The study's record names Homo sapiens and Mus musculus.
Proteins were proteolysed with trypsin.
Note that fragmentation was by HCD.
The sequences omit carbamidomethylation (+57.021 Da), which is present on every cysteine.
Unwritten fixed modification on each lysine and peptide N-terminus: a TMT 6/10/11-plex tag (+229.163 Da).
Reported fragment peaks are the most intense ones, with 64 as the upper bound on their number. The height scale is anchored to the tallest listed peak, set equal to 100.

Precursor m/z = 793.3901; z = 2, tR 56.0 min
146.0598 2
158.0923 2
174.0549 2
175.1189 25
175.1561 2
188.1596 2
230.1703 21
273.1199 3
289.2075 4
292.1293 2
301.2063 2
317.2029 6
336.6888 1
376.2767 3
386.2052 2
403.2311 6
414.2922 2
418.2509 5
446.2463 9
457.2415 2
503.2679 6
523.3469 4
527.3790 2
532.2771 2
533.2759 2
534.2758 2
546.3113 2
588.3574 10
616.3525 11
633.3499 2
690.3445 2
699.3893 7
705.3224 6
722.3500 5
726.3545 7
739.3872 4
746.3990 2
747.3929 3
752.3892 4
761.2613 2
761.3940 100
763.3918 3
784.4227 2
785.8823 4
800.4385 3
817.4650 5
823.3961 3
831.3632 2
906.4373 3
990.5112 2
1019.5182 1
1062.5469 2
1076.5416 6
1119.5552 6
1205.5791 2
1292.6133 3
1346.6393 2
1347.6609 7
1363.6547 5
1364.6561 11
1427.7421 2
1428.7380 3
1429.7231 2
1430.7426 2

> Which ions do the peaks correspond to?
158.0923	y1-NH3
175.1189	y1
230.1703	cleaved tag
273.1199	y2-NH3
289.2075	a1
317.2029	b1
386.2052	y3-NH3
403.2311	y3
418.2509	a2
446.2463	b2
503.2679	b3
532.2771	y4
588.3574	a4
616.3525	b4
699.3893	b5-CH4SO
705.3224	y5-NH3
722.3500	y5
761.3940	precursor-CH4SO^2+
763.3918	b5
800.4385	b6-CH4SO
823.3961	y6
906.4373	y7-CH4SO
990.5112	b7-CH4SO
1019.5182	y8-CH4SO
1076.5416	y9-CH4SO
1119.5552	b8-CH4SO
1205.5791	y10-CH4SO
1347.6609	b10-CH4SO

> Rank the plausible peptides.
SEGLM(+15.99)TW(+3.99)ELDR (probable)

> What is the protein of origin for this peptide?
GPI-anchor transamidase component PIGS (PIGS, Q96S52, Homo sapiens), residues 415 to 425 (other genes whose proteins hold it: 1).

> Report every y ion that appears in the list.
y1, y3, y4, y5 and y6.

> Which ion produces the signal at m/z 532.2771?
m/z 532.2771 represents y4, namely the last 4 residues (ELDR), charge 1+.